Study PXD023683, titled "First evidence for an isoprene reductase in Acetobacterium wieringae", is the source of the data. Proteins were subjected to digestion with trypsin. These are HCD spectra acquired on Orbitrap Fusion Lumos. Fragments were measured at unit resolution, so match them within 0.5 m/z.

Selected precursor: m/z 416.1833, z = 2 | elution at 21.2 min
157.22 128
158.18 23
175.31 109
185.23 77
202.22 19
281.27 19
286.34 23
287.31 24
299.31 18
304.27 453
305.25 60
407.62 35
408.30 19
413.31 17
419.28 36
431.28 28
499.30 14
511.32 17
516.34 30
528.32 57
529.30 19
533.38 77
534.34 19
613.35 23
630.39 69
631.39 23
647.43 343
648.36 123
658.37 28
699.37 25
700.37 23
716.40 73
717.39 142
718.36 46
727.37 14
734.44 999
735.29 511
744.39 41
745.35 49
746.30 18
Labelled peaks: 175.31 [y1], 304.27 [y2], 419.28 [y3], 533.38 [y4], 647.43 [y5], 734.44 [y6], 185.23 [b2], 299.31 [b3], 413.31 [b4], 528.32 [b5], 286.34 [y2-H2O], 287.31 [y2-NH3], 516.34 [y4-NH3], 630.39 [y5-NH3], 716.40 [y6-H2O], 717.39 [y6-NH3], 281.27 [b3-H2O], 511.32 [b5-NH3], 157.22 [a2 or y1-H2O], 529.30 [b5 M+1], 534.34 [y4 M+1], 631.39 [y5-NH3 M+1], 648.36 [y5 M+1], 718.36 [y6-NH3 M+1], 735.29 [y6 M+1]
Best candidate: PSNNDER
ID confidence: 99%
Other possibilities: none in contention
Modified residues: none
Elemental formula: C31H50N12O15
Share of listed intensity explained: 89%
Cleavages seen: 6 of 6
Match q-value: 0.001
Measured neutral mass: 830.352 Da
Termini: one end was not made by the enzyme
Stretches of unproven order: none